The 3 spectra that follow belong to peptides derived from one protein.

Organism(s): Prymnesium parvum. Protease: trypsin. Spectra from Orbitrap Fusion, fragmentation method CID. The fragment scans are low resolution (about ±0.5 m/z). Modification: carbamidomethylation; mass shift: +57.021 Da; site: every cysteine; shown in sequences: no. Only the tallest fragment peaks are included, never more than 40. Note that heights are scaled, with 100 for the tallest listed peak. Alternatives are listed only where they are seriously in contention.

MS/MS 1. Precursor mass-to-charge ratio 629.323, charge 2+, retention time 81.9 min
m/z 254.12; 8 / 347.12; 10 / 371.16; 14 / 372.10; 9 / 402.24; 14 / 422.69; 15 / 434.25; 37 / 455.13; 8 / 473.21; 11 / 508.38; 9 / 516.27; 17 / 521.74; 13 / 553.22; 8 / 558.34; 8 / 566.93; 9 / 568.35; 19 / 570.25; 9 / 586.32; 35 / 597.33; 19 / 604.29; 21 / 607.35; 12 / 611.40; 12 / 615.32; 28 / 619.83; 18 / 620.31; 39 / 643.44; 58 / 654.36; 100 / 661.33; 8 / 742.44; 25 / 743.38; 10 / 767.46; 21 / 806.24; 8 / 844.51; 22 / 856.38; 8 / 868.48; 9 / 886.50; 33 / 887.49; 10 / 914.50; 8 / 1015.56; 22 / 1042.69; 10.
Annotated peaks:
mz,ion
654.36,y6
643.44,b6-18
620.31,precursor-18^2
434.25,y4
586.32,b5-18
1015.56,y9
604.29,b5
767.46,y7
597.33,y5
473.21,b4-18
347.12,y3
508.38,y9^2
868.48,y8
661.33,b6
Peptide call: EIFTLGYSTAR (secure, 99%)

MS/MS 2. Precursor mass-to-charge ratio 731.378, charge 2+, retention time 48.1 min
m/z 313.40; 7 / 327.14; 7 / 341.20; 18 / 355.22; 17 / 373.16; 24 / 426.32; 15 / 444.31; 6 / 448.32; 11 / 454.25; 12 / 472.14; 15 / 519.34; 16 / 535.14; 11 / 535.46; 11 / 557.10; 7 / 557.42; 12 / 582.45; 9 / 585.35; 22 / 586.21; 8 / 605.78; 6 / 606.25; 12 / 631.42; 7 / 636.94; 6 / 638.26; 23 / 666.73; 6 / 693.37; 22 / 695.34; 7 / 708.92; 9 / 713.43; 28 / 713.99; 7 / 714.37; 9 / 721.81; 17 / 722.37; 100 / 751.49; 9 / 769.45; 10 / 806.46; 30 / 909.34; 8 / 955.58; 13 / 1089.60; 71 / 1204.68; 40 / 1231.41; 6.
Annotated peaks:
mz,ion
722.37,precursor-18^2
1089.60,y11
1204.68,y12
806.46,y8
373.16,b3
638.26,b6-18
693.37,y7
355.22,b3-18
606.25,y6
557.42,b5
535.46,y5
769.45,b7
751.49,b7-18
909.34,b9-18
666.73,y13^2
444.31,y9-18^2
Peptide call: EKDPSVLSAPYAGK (secure, 99%)

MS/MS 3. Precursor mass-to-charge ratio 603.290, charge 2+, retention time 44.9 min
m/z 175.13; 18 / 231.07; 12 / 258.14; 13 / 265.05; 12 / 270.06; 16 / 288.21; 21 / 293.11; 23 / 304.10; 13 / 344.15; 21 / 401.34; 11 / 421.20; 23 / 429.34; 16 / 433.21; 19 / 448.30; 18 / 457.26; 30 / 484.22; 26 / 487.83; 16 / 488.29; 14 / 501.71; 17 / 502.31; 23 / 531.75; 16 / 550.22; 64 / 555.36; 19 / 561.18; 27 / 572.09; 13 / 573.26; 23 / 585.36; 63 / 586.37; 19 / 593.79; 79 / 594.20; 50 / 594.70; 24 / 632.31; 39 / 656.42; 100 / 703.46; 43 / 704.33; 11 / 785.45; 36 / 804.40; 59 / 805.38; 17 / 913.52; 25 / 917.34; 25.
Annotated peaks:
mz,ion
656.42,y6
550.22,b4
594.20,precursor-18^2
785.45,y7
457.26,y8^2
913.52,y8
293.11,b2
502.31,y4
421.20,b3
288.21,y2
175.13,y1
265.05,a2
Peptide call: YEQEPGDVIR (secure, 99%)

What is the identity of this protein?
Acetyl-CoA carboxylase (AB1Y20_000719, A0AB34K683).